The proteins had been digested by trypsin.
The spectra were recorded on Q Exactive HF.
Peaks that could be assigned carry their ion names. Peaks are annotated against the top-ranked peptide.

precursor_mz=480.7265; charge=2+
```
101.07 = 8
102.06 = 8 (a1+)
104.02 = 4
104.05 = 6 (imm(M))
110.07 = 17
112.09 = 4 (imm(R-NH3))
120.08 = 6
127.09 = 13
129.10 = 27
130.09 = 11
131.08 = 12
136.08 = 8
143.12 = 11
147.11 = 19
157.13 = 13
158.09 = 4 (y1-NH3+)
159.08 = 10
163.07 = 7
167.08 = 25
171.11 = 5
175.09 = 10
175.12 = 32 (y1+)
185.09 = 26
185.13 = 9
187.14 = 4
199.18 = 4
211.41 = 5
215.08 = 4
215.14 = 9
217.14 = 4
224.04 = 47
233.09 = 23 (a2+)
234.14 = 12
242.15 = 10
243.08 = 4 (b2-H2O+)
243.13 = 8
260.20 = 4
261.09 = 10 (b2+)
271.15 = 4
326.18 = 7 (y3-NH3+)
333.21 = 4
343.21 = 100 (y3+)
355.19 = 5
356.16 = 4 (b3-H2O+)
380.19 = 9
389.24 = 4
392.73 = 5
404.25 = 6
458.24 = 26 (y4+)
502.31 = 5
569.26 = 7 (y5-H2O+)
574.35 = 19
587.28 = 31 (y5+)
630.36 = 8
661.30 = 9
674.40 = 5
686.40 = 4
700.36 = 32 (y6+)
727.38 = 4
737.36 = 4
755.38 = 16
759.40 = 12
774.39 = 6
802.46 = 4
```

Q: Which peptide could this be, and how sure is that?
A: EMLEDPAR (firm)

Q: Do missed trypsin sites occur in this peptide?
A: Zero missed sites.

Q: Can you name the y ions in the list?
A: y1, y3, y4, y5 and y6.

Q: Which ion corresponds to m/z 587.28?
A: m/z 587.28, ion y5+, the last 5 residues (EDPAR), charge 1+.

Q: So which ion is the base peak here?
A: The peak at m/z 343.21 is y3+: the last 3 residues (PAR), charge 1+.